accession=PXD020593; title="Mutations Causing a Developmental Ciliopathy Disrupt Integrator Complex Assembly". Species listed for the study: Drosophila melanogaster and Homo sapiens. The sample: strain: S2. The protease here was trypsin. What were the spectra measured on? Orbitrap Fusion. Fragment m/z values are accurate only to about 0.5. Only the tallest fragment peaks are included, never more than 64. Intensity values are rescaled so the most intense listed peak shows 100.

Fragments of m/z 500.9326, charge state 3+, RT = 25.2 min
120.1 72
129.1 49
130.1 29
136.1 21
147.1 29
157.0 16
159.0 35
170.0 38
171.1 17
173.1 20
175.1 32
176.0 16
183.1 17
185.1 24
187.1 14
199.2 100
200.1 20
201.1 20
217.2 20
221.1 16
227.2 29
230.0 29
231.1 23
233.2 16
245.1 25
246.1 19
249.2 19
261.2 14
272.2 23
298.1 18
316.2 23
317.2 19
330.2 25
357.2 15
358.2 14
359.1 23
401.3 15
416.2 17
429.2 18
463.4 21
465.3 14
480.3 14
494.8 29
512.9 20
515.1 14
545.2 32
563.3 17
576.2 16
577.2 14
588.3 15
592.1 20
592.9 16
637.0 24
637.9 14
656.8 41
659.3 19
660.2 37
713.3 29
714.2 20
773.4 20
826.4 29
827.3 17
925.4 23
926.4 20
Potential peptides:
1. SGDC(+57.02)PILVATAVAAR | 90%
Share of listed intensity explained: 9% | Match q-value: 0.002 | Precursor neutral mass: 1499.776 Da | Order not shown by the fragments: S1-V8, T10-A11
Peak identities: 175.1 (y1), 159.0 (y3^2), 416.2 (y4), 588.3 (y6), 659.3 (y7), 330.2 (y7^2)